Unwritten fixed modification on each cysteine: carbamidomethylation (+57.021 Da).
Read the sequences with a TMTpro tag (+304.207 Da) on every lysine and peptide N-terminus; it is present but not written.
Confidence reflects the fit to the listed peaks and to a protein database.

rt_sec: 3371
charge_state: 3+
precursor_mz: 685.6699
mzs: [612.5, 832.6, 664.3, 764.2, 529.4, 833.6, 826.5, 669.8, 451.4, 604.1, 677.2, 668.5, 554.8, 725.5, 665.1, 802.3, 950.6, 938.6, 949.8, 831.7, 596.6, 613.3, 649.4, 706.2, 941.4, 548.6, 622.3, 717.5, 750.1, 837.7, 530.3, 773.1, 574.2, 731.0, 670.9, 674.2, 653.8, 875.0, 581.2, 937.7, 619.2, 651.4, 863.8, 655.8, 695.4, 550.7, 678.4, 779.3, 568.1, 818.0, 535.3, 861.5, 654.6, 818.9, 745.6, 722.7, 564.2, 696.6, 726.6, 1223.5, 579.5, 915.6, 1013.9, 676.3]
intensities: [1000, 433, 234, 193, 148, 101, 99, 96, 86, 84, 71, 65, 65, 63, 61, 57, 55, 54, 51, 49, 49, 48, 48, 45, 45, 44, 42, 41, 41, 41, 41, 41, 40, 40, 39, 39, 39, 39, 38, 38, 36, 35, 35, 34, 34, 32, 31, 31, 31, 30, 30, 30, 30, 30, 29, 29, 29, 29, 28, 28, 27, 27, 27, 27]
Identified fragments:
mz,ion
529.4,y4
530.3,y4 13C
604.1,y9-NH3++ or b3
612.5,y9++
669.8,y10++
717.5,b4
764.2,b10++
826.5,y6
832.6,b5
833.6,b5 13C
1223.5,y9
Potential peptides:
* DALLDPNWHCPPCR, 95%
Chemical formula: C83[13C]7H136N24[15N]2O25S2 | Calculated monoisotopic mass: 2053.9787 Da | Precursor error: +4.5 ppm | Bond coverage: 4 of 13 | Order not shown by the fragments: D1-L4, P6-W8, H9-C10, P11-R14

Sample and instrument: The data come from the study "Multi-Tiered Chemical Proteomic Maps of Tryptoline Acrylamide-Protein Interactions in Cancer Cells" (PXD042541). The sample analysed here came from Homo sapiens. Conditions of this sample: strain: Ramos; material: cells. Peptides were produced with trypsin as the protease. Peptides were fragmented with CID. Low-resolution MS/MS; allow 0.5 m/z on fragment masses.